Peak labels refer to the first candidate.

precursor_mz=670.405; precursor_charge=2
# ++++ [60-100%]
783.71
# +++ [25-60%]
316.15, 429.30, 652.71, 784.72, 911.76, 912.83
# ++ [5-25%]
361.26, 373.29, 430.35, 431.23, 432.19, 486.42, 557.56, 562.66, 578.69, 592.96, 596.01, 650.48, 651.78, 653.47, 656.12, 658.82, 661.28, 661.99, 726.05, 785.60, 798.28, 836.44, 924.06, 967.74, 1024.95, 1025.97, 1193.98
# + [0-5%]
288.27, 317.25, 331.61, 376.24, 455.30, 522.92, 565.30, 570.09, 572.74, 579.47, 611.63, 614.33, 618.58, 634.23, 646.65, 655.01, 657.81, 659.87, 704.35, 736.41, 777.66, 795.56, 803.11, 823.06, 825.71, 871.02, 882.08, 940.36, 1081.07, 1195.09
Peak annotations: y7 = 783.71; y8 = 911.76; b4 = 429.30; b3 = 316.15; y7 isotope = 784.72; y8 isotope = 912.83; p-H2O++ = 661.28; y9 = 1024.95; y3 = 373.29; y10++ = 578.69; b4 isotope = 430.35; y4 = 486.42; b5 = 557.56; y9 isotope = 1025.97; b11 = 1193.98; b8-H2O = 836.44; b9 = 967.74; a3 = 288.27; b11 isotope = 1195.09
Putative peptide: [Acetyl]-AAMLQPSIILLK
Assignment confidence: almost certain, 99%
Intensity explained: 61% | Backbone bonds with an ion: 7 of 11 | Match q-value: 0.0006 | From protein: T-complex protein 1 subunit eta (SELMODRAFT_168086, D8R5K9) | Neutral mass: 1338.795 Da | Residues the ladder does not order: A1-A2, P6-I8

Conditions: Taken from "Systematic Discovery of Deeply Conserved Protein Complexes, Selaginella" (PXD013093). This one is from Selaginella moellendorffii. Sample conditions: run type: fraction series; material: green tissue; extract: native protein extract, size exclusion chromatography; fraction: SEC fraction 05. Peptides were generated by digestion with trypsin. Recorded on Orbitrap Fusion Lumos. Low-resolution MS/MS; allow 0.5 m/z on fragment masses.